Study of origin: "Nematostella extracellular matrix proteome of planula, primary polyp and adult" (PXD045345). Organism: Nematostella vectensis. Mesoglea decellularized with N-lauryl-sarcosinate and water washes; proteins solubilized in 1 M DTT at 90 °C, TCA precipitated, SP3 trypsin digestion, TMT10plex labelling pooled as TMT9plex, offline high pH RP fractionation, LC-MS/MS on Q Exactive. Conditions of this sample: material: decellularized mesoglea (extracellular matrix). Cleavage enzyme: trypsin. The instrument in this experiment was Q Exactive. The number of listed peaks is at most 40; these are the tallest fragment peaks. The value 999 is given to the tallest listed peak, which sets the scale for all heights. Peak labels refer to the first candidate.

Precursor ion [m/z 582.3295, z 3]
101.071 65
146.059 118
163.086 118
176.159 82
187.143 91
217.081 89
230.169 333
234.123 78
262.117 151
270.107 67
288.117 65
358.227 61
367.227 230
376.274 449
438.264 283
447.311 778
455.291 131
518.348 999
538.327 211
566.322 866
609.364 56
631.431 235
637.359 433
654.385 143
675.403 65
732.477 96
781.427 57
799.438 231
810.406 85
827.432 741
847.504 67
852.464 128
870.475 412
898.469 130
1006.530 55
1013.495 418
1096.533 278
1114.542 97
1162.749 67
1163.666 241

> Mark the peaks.
376.274: y1 | 447.311: y2 | 518.348: y3 | 631.431: y4 | 732.477: y5 | 847.504: y6 | 367.227: b1 | 438.264: b2 | 566.322: b3 | 637.359: b4 | 827.432: b5 | 898.469: b6 | 1013.495: b7 | 1114.542: b8 | 358.227: y5-NH3 2+ | 810.406: b5-NH3 | 1096.533: b8-H2O | 538.327: a3 | 609.364: a4 | 799.438: a5 | 870.475: a6 | 217.081: internal-DT | 234.123: internal-AW[Trp->Kynurenin]-CO | 262.117: internal-AW[Trp->Kynurenin] | 270.107: internal-ADT-H2O | 288.117: internal-ADT | 101.071: Imm-Q | 230.169: whole tag

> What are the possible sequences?
[TMT6plex]-HAQAW[Trp->Kynurenin]ADTLAAK[TMT6plex] [0.90]

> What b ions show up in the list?
b1, b2, b3, b4, b5, b6, b7 and b8.

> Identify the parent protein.
SCP domain-containing protein (NEMVEDRAFT_v1g243143, A7S659), residues 60 to 71.

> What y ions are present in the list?
y1, y2, y3, y4, y5 and y6.

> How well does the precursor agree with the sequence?
The calculated m/z is 582.3297, so the error is -0.4 ppm.